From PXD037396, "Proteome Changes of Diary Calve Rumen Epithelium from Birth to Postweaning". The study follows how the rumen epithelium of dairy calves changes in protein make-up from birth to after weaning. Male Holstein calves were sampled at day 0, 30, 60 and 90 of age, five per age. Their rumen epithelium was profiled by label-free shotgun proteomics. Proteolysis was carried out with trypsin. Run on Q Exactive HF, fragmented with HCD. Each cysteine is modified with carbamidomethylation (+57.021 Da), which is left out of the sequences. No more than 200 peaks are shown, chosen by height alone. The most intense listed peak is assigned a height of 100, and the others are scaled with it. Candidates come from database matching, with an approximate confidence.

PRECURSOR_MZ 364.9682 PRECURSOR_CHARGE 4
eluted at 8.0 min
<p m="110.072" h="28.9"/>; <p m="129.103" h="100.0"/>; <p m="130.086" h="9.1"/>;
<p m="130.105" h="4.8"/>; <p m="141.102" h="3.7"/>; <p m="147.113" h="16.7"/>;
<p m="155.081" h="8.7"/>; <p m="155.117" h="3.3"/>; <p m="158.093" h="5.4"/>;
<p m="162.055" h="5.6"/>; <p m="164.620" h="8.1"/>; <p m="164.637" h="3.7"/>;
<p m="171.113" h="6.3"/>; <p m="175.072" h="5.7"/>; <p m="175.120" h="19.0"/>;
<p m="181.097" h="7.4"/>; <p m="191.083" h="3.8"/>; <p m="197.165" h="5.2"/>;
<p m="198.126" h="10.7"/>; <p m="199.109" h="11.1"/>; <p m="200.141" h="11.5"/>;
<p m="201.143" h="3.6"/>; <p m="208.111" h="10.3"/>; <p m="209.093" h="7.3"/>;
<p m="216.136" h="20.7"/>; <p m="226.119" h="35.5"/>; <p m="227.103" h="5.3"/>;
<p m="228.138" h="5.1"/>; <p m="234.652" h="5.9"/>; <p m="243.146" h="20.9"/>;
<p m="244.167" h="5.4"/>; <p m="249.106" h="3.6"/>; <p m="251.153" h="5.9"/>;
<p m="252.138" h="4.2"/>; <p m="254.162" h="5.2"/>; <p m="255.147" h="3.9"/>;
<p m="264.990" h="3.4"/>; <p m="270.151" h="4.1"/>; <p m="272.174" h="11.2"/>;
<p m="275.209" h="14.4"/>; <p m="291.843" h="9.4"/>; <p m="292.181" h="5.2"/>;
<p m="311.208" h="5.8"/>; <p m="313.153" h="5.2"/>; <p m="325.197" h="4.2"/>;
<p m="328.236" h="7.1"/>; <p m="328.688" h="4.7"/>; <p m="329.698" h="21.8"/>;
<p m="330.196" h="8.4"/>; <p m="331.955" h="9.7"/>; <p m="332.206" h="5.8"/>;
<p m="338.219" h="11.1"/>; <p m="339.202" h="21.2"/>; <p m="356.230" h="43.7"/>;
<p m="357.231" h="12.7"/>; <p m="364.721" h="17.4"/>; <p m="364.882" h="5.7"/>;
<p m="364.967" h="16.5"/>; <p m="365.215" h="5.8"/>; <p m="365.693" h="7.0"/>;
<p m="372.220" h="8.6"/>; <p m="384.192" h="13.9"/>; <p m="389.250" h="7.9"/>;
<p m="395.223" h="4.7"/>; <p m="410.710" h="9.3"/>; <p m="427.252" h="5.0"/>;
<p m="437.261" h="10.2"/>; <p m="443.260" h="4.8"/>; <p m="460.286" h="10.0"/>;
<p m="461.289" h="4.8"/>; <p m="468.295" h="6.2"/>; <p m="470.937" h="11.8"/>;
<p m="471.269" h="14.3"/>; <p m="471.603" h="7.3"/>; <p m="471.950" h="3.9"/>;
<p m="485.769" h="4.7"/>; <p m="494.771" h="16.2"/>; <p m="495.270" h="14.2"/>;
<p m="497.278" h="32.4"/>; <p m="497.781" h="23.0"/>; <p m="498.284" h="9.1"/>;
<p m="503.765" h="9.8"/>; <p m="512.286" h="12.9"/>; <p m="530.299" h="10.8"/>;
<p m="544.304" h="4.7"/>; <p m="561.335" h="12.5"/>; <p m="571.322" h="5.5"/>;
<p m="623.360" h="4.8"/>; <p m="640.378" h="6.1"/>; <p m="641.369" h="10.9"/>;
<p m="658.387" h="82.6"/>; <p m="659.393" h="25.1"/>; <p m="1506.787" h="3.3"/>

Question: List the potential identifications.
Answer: KNILDSKPTANKK
Estimated confidence: 99%

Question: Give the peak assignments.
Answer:
129.103 → y1-H2O
130.086 → y1-NH3
130.105 → y1-H2O 13C
147.113 → y1
171.113 → internal-PT-CO
181.097 → internal-PT-H2O
198.126 → internal-SK-H2O
199.109 → internal-PT
216.136 → internal-SK
226.119 → b2-NH3
243.146 → b2
275.209 → y2
291.843 → y8^3+
328.236 → a3
329.698 → y6^2+
330.196 → y6^2+ 13C
338.219 → b3-H2O
339.202 → b3-NH3
356.230 → b3
357.231 → b3 13C
364.967 → p^4+
365.215 → p^4+ 13C
372.220 → y3-NH3
389.250 → y3
437.261 → y8^2+
443.260 → y4-NH3
460.286 → y4
461.289 → y4 13C
485.769 → y9-H2O^2+
494.771 → y9^2+
495.270 → y9^2+ 13C
512.286 → internal-PTANK
544.304 → y5-NH3
561.335 → y5
640.378 → y6-H2O
641.369 → y6-NH3
658.387 → y6
659.393 → y6 13C

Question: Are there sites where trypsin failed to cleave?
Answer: The chain stayed uncut after K1 and K12, which makes 2.

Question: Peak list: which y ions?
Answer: y1, y2, y3, y4, y5, y6, y8 and y9.

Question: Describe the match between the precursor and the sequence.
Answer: That is an error of +1.9 ppm, since the calculated m/z is 364.9675.